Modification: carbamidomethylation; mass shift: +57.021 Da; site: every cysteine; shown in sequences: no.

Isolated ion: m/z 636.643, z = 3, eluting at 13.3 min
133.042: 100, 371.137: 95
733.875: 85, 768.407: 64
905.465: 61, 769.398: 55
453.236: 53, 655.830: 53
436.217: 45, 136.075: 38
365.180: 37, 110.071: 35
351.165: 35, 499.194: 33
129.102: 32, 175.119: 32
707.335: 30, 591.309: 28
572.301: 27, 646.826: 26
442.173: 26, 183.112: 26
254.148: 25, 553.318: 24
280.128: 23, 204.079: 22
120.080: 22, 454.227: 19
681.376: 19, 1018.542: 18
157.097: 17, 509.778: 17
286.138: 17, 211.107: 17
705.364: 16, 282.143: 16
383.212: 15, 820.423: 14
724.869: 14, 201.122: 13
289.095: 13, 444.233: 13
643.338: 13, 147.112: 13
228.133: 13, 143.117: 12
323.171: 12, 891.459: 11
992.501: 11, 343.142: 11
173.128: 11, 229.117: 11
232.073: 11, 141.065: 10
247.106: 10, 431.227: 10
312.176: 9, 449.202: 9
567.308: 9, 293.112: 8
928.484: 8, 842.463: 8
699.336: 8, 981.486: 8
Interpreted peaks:
175.119  y1 +R
312.176  y2 +H
383.212  y3 +A
553.318  y5 +GI
681.376  y6 +Q
768.407  y7 +S
905.465  y8 +H
453.236  y8²⁺
1018.542  y9 +L
509.778  y9²⁺
591.309  y10²⁺ +Y
655.830  y11²⁺ +E
705.364  y12²⁺ +V
733.875  y13²⁺ +G
769.398  y14²⁺ +A
211.107  b2 +[Gln->pyro-Glu]-QV
371.137  b3 +C
442.173  b4 +A
499.194  b5 +G
444.233  y8-H2O²⁺
646.826  y11-H2O²⁺
724.869  y13-H2O²⁺
183.112  a2
343.142  a3
129.102  int. GV-CO
157.097  int. GV
201.122  int. VE-CO
204.079  int. CA-CO
228.133  int. AGV
229.117  int. VE
232.073  int. CA
286.138  int. GVE
289.095  int. CAG
293.112  int. EY
449.202  int. GVEY
110.071  imm(H)
133.042  imm(C(cam))
136.075  imm(Y)
Proposed sequence: [Gln->pyro-Glu]-QVCAGVEYLHSQGIAHR
Match probability: 99%
Molecular formula: C82H126N26O25S | Bonds covered: 14 of 16 | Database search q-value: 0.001 | From protein: Probable myosin light chain kinase DDB_G0275057 (DDB_G0275057, Q869W6) | Organism: Dictyostelium discoideum | Residues whose order the peaks leave open: Q1-V2, G13-I14

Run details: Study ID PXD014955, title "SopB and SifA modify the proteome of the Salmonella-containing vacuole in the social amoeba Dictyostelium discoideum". The study's record names Dictyostelium discoideum and Salmonella enterica subsp. enterica serovar Typhimurium str. 14028S. Conditions of this sample: fraction: gel slice 6. The sample was digested using trypsin. Setup: Q Exactive, HCD.